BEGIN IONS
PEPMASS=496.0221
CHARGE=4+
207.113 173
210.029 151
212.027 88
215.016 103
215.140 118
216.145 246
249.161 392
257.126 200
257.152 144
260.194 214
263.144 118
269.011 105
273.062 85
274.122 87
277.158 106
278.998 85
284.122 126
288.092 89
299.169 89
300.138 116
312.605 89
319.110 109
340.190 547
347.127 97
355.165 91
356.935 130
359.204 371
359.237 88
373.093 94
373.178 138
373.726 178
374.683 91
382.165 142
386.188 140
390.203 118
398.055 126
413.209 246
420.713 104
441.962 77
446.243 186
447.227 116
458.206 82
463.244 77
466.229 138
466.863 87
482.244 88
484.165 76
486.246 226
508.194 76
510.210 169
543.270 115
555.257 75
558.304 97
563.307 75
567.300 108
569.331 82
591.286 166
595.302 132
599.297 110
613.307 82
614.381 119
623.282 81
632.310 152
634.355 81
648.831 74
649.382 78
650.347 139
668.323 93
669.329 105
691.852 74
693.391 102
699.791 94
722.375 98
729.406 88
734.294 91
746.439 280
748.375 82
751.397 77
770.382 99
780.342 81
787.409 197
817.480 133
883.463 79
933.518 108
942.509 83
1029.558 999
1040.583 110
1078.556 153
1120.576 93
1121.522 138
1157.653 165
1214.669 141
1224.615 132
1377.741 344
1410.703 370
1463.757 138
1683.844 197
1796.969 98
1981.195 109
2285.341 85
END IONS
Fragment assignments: {"359.204": "y3", "1040.583": "y9", "634.355": "y11^2", "1078.556": "b9", "648.831": "b11^2", "1410.703": "b12"}
Peptide: VTEREVLNHFANVIPSR 90%
Molecular formula: C87H141N27O26 | Precursor mass error: +2.6 ppm | From protein: Small ribosomal subunit protein mS47 (EHD3, P28817) | Observed mass: 1980.059 Da | Stretches of unproven order: V1-V6, L7-N8, F10-A11, V13-I14, P15-R17

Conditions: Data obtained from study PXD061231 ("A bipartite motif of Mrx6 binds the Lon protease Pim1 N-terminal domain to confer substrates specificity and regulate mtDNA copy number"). Biological source: Saccharomyces cerevisiae. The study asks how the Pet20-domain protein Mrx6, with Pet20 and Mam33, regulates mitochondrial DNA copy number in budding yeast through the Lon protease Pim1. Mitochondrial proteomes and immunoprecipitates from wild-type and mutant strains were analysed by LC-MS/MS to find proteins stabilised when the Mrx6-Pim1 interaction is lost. Sample conditions: material: mitochondria. Digestion was done with trypsin. Spectra from impact II. Note that fragments of known charge are reported as if singly charged.